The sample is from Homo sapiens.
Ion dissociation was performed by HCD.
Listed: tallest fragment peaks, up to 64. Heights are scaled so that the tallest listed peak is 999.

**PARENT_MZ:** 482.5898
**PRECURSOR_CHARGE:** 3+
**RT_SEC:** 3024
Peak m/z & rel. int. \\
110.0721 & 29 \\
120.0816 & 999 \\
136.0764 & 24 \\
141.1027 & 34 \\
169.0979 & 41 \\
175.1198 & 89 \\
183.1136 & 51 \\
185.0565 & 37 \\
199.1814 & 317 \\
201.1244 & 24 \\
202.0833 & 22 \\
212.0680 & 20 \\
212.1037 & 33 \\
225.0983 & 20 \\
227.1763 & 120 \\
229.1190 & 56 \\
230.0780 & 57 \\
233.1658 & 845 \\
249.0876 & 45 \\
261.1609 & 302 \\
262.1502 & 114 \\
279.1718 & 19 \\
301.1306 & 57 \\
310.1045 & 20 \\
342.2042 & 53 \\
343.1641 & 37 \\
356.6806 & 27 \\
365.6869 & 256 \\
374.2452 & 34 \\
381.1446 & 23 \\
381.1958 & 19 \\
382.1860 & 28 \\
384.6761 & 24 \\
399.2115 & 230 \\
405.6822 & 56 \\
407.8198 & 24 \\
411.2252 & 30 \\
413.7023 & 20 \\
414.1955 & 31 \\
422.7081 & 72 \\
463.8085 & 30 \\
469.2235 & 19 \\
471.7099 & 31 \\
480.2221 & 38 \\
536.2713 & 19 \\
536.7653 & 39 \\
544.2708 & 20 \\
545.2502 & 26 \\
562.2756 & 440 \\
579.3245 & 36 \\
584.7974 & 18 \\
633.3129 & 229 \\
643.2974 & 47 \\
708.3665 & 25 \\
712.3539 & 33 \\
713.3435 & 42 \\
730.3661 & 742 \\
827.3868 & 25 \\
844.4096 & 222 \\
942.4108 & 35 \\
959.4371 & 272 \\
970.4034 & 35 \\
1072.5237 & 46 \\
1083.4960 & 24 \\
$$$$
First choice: FLLLDNPAYHSR (prob. 0.99)
Mods: none
Error: +0.9 ppm
Matched intensity: 91%
Observed mass: 1444.748 Da
Residues the ladder does not order: F1-L2
Fragment matches: 110.0721: immonium H; 120.0816: immonium F; 136.0764: immonium Y; 141.1027: internal PA-CO; 169.0979: internal PA; 175.1198: y_1; 199.1814: internal LL-CO; 201.1244: internal LD-CO; 202.0833: internal DN-CO; 212.1037: internal NP; 225.0983: internal HS; 227.1763: internal LL; 229.1190: internal LD; 230.0780: internal DN; 233.1658: a_2; 261.1609: b_2; 262.1502: y_2; 301.1306: internal YH; 342.2042: internal LLD; 343.1641: internal LDN; 356.6806: y_6-H2O^2; 365.6869: y_6^2; 374.2452: b_3; 382.1860: y_3-NH3; 399.2115: y_3; 413.7023: y_7-H2O^2; 414.1955: y_7-NH3^2; 422.7081: y_7^2; 469.2235: internal PAYH; 471.7099: y_8-NH3^2; 480.2221: y_8^2; 536.7653: y_9^2; 544.2708: y_4-H2O; 545.2502: y_4-NH3; 562.2756: y_4; 584.7974: y_10-NH3^2; 633.3129: y_5; 712.3539: y_6-H2O; 713.3435: y_6-NH3; 730.3661: y_6; 827.3868: y_7-NH3; 844.4096: y_7; 942.4108: y_8-NH3; 959.4371: y_8; 1072.5237: y_9